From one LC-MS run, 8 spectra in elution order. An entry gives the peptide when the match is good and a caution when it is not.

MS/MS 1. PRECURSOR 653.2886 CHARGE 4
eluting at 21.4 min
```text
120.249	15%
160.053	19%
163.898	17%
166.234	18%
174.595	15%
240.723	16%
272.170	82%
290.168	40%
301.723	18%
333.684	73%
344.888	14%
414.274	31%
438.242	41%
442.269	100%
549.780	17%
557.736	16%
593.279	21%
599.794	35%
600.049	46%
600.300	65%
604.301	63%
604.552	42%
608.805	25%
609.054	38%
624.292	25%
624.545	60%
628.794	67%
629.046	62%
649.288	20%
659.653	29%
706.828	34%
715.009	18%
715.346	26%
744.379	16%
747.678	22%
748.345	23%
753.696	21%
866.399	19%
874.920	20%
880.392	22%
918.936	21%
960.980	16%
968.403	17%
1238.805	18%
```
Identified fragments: y2 +PR = 272.17, b1 +(tmtpro)-H = 442.27, b2²⁺ +H = 290.17, b3²⁺ +S = 333.68, y4-H3PO4 = 438.24, y16-H3PO4²⁺ = 880.39, a1 = 414.27, parent-H3PO4⁴⁺ = 628.79, parent-H3PO4⁴⁺ isotope = 629.05
Proposed peptides:
1. (tmtpro)-HHSSSSQSGSSIQRHS(ph)PS(ph)PR (low, 45%)
2. (tmtpro)-HHSSSS(ph)QSGSSIQRHSPS(ph)PR (very low, 10%)
3. (tmtpro)-HHSSSSQS(ph)GSSIQRHSPS(ph)PR (very low, 10%)
4. (tmtpro)-HHSSSSQSGS(ph)SIQRHSPS(ph)PR (very low, 10%)

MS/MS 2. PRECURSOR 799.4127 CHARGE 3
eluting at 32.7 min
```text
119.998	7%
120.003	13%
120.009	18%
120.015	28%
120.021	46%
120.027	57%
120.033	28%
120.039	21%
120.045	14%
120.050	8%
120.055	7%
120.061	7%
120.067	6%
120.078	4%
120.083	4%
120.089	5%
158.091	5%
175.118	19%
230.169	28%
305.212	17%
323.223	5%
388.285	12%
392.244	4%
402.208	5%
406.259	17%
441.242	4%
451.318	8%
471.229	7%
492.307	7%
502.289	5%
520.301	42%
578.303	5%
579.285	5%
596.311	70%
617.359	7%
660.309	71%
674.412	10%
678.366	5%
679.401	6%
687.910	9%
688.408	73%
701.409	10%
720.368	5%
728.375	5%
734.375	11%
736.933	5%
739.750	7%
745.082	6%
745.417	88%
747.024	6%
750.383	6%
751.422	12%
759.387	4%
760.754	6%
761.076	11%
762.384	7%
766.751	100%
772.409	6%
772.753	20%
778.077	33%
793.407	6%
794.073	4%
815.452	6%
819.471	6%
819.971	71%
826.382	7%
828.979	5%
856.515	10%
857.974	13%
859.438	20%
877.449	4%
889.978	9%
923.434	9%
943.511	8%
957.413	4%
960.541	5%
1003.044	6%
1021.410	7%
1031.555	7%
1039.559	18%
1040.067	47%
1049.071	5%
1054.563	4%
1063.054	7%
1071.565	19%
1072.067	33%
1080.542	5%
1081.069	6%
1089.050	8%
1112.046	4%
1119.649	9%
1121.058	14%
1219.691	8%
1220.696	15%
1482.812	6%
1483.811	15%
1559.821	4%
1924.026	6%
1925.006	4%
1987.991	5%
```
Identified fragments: y1 +R = 175.12, y6 = 660.31, y9 +PPS(ph) = 1021.41, b1 +(tmtpro)-T = 406.26, b2 +N = 520.30, b3 +P = 617.36, b5 +PT = 815.45, b6 +Q = 943.51, b7²⁺ +K(tmtpro) = 688.41, b8²⁺ +P = 736.93, y1-NH3 = 158.09, y4-CH4SO = 402.21, y6-CH4SO = 596.31, y8-H3PO4 = 826.38, y9-H3PO4 = 923.43, y9-CH4SO = 957.41, y10-H3PO4²⁺ = 678.37, y14-H3PO4²⁺ = 889.98, b2-H2O = 502.29, b7-H2O²⁺ = 679.40, b10-H3PO4²⁺ = 819.97, a2 = 492.31, parent-H3PO4³⁺ = 766.75, parent-CH4SO³⁺ = 778.08, parent-H2O³⁺ = 793.41, int(PPTQK(tmtpro)) = 856.52, cleaved tag = 305.21
Proposed peptides:
1. (tmtpro)-TNPPTQK(tmtpro)PPS(ph)PPM(ox)SGR (high, 99%)
Chemical formula: C88[13C]14H169N24[15N]4O33PS | Explained intensity: 41%

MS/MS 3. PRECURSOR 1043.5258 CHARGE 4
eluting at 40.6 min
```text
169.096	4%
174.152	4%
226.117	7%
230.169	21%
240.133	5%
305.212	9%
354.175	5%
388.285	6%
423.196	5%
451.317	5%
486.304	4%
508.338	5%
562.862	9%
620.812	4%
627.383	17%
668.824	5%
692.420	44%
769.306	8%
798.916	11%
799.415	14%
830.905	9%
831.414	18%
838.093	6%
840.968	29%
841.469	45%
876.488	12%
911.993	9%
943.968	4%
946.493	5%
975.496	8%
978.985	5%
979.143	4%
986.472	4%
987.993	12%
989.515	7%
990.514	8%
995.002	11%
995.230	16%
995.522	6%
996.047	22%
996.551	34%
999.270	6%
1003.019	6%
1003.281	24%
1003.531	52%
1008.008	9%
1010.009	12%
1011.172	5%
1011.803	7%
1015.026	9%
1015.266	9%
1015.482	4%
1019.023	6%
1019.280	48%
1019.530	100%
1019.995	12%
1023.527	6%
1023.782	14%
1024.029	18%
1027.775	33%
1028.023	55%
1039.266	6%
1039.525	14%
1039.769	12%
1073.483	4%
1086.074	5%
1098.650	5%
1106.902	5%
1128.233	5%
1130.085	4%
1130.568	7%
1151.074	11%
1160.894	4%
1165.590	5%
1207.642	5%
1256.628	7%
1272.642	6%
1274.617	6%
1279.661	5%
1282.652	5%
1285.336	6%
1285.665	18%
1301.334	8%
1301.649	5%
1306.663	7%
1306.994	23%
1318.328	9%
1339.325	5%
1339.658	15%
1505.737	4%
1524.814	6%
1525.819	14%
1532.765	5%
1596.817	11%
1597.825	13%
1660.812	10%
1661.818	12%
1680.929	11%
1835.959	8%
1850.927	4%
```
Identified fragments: y1 +K(tmtpro) = 451.32, y2 +G = 508.34, y4 +PS = 692.42, y5²⁺ +K(tmtpro) = 562.86, y6²⁺ +E = 627.38, y11 = 1680.93, y11²⁺ = 840.97, y12²⁺ +A = 876.49, y15²⁺ +PAA = 996.05, b9²⁺ = 668.82, b11 +PV = 1532.77, b12 +Q = 1660.81, b12²⁺ = 830.91, b7-CH4SO = 769.31, b9-CH4SO = 1272.64, b12-CH4SO = 1596.82, parent-H3PO4⁴⁺ = 1019.02, parent-NH3⁴⁺ = 1039.27, cleaved tag = 305.21, y11²⁺ isotope = 841.47, y15²⁺ isotope = 996.55, parent-NH3⁴⁺ isotope = 1039.53, parent-NH3⁴⁺ 2nd isotope = 1039.77, b12-CH4SO isotope = 1597.83, b12 isotope = 1661.82
Proposed peptides:
1. (ac)-M(ox)EEGGRDK(tmtpro)APVQPQQS(ph)PAAAPGGTDEK(tmtpro)PSGK(tmtpro) (fairly high, 90%)
Chemical formula: C155[13C]21H288N43[15N]6O62PS | Explained intensity: 29% | Protein's organism: Homo sapiens

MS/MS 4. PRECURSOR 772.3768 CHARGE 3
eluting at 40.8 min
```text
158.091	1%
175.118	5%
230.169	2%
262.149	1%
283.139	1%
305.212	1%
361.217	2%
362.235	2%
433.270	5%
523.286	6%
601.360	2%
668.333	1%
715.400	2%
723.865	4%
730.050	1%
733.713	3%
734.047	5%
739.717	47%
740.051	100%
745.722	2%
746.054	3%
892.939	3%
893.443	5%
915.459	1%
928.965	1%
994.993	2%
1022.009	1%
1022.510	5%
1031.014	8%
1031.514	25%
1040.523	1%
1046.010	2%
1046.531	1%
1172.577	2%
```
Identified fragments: y1 +R = 175.12, y2 +S = 262.15, y3 +V = 361.22, y9²⁺ = 523.29, b1 +(tmtpro)-G = 362.24, b2 +A = 433.27, b4 +PA = 601.36, b5 +N = 715.40, y1-NH3 = 158.09, y8-NH3 = 915.46, y17-H3PO4²⁺ = 892.94, b10-H3PO4 = 1172.58, b16-H3PO4²⁺ = 928.97, b18-H3PO4²⁺ = 1022.01, parent-H3PO4³⁺ = 739.72, int(PAN) = 283.14, cleaved tag = 305.21, parent-H3PO4³⁺ isotope = 740.05, y17-H3PO4²⁺ isotope = 893.44
Proposed peptides:
1. (tmtpro)-GAPANVS(ph)SSDLTGRQEVSR (very low, 35%)
2. (tmtpro)-GAPANVSSS(ph)DLTGRQEVSR (very low, 25%)
3. (tmtpro)-GAPANVSS(ph)SDLTGRQEVSR (very low, 25%)

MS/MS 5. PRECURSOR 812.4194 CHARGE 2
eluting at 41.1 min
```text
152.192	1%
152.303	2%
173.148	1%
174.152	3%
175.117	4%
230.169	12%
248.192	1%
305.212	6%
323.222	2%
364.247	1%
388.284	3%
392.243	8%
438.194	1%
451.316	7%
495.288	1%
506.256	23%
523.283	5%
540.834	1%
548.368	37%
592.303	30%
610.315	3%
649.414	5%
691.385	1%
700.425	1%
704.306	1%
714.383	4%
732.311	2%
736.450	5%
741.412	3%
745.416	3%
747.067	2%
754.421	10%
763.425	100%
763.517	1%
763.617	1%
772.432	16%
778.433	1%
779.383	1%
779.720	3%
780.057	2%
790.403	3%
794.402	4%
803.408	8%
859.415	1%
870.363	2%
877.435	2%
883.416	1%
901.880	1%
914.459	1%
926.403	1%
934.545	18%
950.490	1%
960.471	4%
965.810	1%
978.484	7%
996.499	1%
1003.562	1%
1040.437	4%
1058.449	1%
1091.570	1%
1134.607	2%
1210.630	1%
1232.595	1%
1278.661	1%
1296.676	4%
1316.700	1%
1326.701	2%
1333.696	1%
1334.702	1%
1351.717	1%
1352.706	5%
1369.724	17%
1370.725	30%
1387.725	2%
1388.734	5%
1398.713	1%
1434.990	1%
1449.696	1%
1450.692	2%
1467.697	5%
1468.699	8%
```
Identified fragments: y1 +K(tmtpro) = 451.32, y2 +P = 548.37, y3 +T = 649.41, y4 +S = 736.45, y6 +PT = 934.55, b1 +(tmtpro)-S = 392.24, b2 +M = 523.28, y7-H3PO4 = 1003.56, y8-H3PO4 = 1134.61, b3-H3PO4 = 592.30, b5-H3PO4 = 790.40, b5-H2O = 870.36, b6-H3PO4 = 877.44, b7-H3PO4 = 978.48, b7-H2O = 1058.45, a1 = 364.25, a2 = 495.29, parent-H3PO4²⁺ = 763.43, parent-H2O²⁺ = 803.41, cleaved tag = 305.21
Proposed peptides:
1. (tmtpro)-SMS(ph)PTSTPK(tmtpro) (high, 98%)
Chemical formula: C54[13C]14H117N12[15N]4O24PS | Explained intensity: 53%

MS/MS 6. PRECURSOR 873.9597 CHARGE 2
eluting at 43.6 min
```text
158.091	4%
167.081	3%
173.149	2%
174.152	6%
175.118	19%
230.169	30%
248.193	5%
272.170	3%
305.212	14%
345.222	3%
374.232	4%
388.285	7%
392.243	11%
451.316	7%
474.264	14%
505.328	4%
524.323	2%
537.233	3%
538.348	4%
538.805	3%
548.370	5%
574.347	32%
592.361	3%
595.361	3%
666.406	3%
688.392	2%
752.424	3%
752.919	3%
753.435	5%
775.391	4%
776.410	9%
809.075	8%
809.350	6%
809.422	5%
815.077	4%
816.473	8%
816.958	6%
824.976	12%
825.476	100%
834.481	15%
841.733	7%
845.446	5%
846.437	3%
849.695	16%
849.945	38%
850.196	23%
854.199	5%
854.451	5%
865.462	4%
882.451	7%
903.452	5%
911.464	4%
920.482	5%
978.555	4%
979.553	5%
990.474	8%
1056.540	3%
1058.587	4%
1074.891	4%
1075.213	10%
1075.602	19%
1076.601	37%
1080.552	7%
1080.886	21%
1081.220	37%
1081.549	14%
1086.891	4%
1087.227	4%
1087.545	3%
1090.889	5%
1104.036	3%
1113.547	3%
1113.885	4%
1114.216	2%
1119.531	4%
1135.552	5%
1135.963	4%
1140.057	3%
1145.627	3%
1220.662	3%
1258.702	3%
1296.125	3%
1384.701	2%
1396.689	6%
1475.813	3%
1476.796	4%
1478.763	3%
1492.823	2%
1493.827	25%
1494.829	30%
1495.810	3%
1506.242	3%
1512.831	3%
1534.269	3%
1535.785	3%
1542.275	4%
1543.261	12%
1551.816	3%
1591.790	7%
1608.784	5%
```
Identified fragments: y1 +K(tmtpro) = 451.32, y2 +S = 538.35, y3 +Q = 666.41, y4 +S = 753.44, y6 +PQ = 978.56, y7 +P = 1075.60, b1 +(tmtpro)-S = 392.24, b2 +L = 505.33, b3-H3PO4 = 574.35, parent-H3PO4²⁺ = 824.98, cleaved tag = 305.21, y6 isotope = 979.55
Proposed peptides:
1. (tmtpro)-SLS(ph)PPQSQSK(tmtpro) (fairly high, 90%)
Chemical formula: C60[13C]14H126N15[15N]4O26P | Explained intensity: 14% | Protein's organism: Homo sapiens

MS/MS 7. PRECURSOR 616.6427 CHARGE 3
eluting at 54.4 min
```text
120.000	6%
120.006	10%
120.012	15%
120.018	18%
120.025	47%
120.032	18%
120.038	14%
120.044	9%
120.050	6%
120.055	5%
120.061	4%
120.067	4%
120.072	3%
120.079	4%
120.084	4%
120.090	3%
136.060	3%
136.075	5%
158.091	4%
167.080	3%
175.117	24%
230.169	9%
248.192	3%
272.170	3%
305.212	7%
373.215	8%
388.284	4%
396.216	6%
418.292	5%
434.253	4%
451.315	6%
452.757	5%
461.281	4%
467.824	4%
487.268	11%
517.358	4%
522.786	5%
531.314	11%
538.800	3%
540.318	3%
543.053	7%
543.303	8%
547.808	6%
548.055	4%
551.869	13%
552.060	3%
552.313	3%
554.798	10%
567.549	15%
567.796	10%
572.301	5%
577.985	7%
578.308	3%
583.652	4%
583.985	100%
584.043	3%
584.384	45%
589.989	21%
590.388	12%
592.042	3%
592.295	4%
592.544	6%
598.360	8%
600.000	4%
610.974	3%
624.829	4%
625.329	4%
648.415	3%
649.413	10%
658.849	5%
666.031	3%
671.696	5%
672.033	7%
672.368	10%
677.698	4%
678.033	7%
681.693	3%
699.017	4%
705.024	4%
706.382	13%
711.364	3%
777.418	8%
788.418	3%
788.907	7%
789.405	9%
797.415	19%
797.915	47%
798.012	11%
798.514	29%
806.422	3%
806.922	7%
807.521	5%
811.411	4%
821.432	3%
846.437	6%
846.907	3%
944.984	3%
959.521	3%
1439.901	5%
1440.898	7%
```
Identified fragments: y1 +R = 175.12, y6 = 706.38, y7 +A = 777.42, b1 +(tmtpro)-E = 434.25, b4²⁺ +SNR = 396.22, b5²⁺ +L = 452.76, y1-NH3 = 158.09, y8-H3PO4 = 846.44, y9-H3PO4 = 959.52, y12-H3PO4²⁺ = 658.85, b6-H3PO4²⁺ = 487.27, b7-H3PO4²⁺ = 522.79, b12-H3PO4²⁺ = 788.42, parent-H3PO4³⁺ = 583.99, parent-NH3³⁺ = 610.97, immonium Y = 136.08, cleaved tag = 305.21
Proposed peptides:
1. (tmtpro)-ESNRLS(ph)APSYLAR (high, 99%)
Chemical formula: C70[13C]7H128N21[15N]2O27P | Explained intensity: 24%

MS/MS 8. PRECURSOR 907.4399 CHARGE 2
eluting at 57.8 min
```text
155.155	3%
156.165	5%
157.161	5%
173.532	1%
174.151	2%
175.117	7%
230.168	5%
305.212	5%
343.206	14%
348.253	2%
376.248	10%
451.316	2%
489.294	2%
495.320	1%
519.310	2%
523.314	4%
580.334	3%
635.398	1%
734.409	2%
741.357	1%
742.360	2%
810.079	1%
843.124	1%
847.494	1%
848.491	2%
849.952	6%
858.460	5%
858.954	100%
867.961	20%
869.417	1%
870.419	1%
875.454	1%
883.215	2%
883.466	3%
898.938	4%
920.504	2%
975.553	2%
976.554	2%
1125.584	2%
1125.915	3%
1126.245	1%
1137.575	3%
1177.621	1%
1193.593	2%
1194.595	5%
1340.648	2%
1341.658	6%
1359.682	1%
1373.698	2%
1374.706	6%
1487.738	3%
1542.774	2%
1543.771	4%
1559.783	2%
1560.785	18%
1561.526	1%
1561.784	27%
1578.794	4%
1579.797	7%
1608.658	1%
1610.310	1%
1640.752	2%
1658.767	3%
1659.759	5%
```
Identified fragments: y1 +R = 175.12, y3 +PA = 343.21, b1 +(tmtpro)-A = 376.25, b2 +F = 523.31, b3 +G = 580.33, b5 +PG = 734.41, b6 +L = 847.49, b7 +Q = 975.55, y9-H3PO4 = 741.36, y10-H3PO4 = 869.42, y14-H3PO4 = 1193.59, y15-H3PO4 = 1340.65, b13-H3PO4 = 1373.70, a1 = 348.25, a2 = 495.32, parent-H3PO4²⁺ = 858.46, cleaved tag = 305.21, y10-H3PO4 isotope = 870.42, b7 isotope = 976.55
Proposed peptides:
1. (tmtpro)-AFGPGLQGGSAGS(ph)PAR (fairly high, 85%)
2. (tmtpro)-AFGPGLQGGS(ph)AGSPAR (very low, 10%)
Chemical formula: C69[13C]7H122N21[15N]2O26P | Explained intensity: 19%

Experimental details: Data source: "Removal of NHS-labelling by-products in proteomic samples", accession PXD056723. The study's record names Homo sapiens and Bos taurus. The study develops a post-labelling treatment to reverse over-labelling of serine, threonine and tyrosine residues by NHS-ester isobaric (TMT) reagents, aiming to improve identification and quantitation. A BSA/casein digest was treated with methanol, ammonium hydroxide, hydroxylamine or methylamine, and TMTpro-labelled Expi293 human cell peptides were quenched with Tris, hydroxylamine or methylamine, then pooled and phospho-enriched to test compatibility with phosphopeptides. Sample conditions: strain: Expi293; material: cell line tryptic peptides; treatment: pooled quench conditions; extract: phosphopeptide enriched (Zr IMAC); pooled channels: Tris, hydroxylamine, methylamine quench. Proteins were proteolysed with trypsin. Note that the data were acquired on Orbitrap Ascend with HCD fragmentation.